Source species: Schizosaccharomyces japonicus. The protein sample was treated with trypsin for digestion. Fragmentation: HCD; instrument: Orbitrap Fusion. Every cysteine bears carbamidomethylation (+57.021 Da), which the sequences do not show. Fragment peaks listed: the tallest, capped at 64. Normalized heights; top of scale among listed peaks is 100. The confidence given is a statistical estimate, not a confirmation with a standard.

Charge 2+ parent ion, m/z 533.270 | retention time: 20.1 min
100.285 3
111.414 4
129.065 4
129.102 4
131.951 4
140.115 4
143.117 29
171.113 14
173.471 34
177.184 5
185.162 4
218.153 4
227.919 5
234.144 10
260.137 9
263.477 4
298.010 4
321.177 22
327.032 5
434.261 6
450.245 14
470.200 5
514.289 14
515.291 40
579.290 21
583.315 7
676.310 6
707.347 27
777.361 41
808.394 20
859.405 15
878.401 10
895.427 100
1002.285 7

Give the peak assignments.
895.427 [y7], 143.117 [a2], 707.347 [y5], 579.290 [y4], 808.394 [y6], 450.245 [y3], 171.113 [b2], 878.401 [y7-NH3]

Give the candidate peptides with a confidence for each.
AVSTQEFQR
Estimated confidence: firm

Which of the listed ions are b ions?
b2.

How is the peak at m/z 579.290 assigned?
The identity of the m/z 579.290 peak is y4: the last 4 residues (EFQR), charge 1+.